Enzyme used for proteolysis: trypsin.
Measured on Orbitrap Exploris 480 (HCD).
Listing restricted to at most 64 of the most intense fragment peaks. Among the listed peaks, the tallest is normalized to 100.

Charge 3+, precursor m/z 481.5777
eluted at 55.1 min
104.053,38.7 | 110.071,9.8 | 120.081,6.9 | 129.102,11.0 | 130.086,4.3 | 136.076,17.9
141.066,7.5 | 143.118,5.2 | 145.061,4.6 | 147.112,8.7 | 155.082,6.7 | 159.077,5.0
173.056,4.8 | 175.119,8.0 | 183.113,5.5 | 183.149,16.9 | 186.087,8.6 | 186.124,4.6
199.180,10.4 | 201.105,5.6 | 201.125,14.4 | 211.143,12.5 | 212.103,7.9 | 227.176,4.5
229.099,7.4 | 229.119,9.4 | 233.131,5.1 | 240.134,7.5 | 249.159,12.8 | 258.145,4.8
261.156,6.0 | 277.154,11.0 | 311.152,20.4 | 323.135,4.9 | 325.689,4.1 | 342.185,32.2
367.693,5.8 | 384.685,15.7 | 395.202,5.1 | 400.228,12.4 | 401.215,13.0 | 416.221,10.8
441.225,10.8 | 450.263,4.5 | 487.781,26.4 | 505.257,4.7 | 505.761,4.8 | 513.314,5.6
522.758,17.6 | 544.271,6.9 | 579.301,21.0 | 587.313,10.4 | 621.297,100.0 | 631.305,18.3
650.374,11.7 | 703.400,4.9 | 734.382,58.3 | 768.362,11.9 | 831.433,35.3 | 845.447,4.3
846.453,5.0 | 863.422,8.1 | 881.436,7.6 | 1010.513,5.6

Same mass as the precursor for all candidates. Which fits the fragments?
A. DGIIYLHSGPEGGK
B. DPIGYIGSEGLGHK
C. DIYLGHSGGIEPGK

A

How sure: firm
Peak identities: 147.112 = y1 | 261.156 = y3 | 544.271 = y6 | 631.305 = y7 | 768.362 = y8 | 384.685 = y8^2 | 881.436 = y9 | 441.225 = y9^2 | 522.758 = y10^2 | 579.301 = y11^2 | 173.056 = b2 | 129.102 = y1-H2O | 130.086 = y1-NH3 | 186.124 = y2-H2O | 145.061 = a2 | 258.145 = a3 | 110.071 = immonium H | 136.076 = immonium Y
Probable second peptide in the scan: MPLPEYGR/2 at m/z 481.74, with 175.119 = y1 | 229.099 = b2 | 342.185 = b3 | 395.202 = y3 | 621.297 = y5 | 734.382 = y6 | 831.433 = y7